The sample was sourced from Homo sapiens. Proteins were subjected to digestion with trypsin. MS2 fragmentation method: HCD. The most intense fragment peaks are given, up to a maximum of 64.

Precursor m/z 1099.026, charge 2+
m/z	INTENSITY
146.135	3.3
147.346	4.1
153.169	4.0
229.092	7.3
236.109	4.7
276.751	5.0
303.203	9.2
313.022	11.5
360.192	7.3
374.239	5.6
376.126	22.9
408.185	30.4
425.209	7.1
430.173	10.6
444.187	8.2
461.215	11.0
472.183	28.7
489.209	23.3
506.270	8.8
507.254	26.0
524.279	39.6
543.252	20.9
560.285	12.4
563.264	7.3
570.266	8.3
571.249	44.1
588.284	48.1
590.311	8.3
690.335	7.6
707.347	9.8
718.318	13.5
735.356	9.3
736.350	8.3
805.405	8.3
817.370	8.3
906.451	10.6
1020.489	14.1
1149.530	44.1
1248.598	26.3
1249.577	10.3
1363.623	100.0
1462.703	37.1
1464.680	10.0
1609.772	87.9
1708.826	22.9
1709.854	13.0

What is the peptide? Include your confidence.
GGNM[+15.9949]LVFVDVENTNTSEAGVK
P(correct): 99%
Not ruled out: nothing close

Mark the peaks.
303.20 y3 +GVK, 374.24 y4 +A, 590.31 y6 +SE, 805.41 y8 +NT, 906.45 y9 +T, 1020.49 y10 +N, 1149.53 y11 +E, 1248.60 y12 +V, 1363.62 y13 +D, 1462.70 y14 +V, 1609.77 y15 +F, 1708.83 y16 +V, 229.09 b3 +GGN, 376.13 b4 +M[+15.9949], 489.21 b5 +L, 588.28 b6 +V, 735.36 b7 +F, 425.21 b5-64, 472.18 b5-17, 524.28 b6-64, 570.27 b6-18, 571.25 b6-17, 718.32 b7-17, 461.22 a5, 560.29 a6, 707.35 a7, 360.19 internal M[+15.9949]LV

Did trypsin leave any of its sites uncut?
None were missed.

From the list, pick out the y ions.
y3, y4, y6, y8, y9, y10, y11, y12, y13, y14, y15 and y16.